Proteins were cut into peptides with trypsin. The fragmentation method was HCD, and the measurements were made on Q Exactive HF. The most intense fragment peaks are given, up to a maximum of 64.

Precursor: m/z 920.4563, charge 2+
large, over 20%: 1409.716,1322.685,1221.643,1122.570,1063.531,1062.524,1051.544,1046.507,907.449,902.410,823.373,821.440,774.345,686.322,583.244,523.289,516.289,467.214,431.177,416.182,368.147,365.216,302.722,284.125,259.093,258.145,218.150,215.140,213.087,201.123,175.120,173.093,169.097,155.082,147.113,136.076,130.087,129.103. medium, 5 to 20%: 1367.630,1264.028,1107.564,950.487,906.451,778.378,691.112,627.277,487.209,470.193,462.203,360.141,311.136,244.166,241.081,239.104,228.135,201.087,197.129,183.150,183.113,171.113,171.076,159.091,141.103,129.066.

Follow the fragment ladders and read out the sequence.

Since the precursor at m/z 920.4563 has charge 2+, its neutral mass is 1838.898 Da.

The y ladder begins at 19.018 (water plus a proton) and is read from the C-terminus:
y1 147.113: +128.095 = K
y2 218.150: +71.037 = A
y3 365.216: +147.066 = F
y5 523.289: +158.073 = a mass that would fit A + S, or G + T
y? 821.440: +298.151 = a gap of unknown composition
y? 950.487: +129.047 = E
y? 1051.544: +101.057 = T
y? 1122.570: +71.026 = A
y? 1221.643: +99.073 = V
y? 1322.685: +101.042 = T
y? 1409.716: +87.031 = S
From the last y ion up to MH+: 430.19 = a gap of unknown composition

b ladder as read from the N-terminus, with a proton (1.007) as the base:
b2 173.093: +172.086 = a mass that would fit A + T
b4 431.177: +258.084 = possibly E + E

Partial sequence: <172.086><258.084>STVATE<298.151><158.073>FAK.

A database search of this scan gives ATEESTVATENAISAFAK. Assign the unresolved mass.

Gap 172.086 -> AT (172.085)
Gap 258.084 -> EE (258.085)
Gap 298.151 -> NAI (298.164)
Gap 158.073 -> SA (158.069)
Total: 1838.890 Da calculated, 1838.898 Da from the precursor.

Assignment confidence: 0.99
Fragment assignments: {"y11": 1122.570, "y1": 147.113, "y1-H2O": 129.103, "y5": 523.289, "b2-H2O": 155.082, "y10": 1051.544, "y2": 218.150, "b4": 431.177, "b3-H2O": 284.125, "y12": 1221.643, "y1-NH3": 130.087, "b2": 173.093, "y14": 1409.716, "y2-NH3": 201.123, "y3": 365.216, "y8": 821.440, "y13": 1322.685, "y9": 950.487, "internal TEE": 360.141}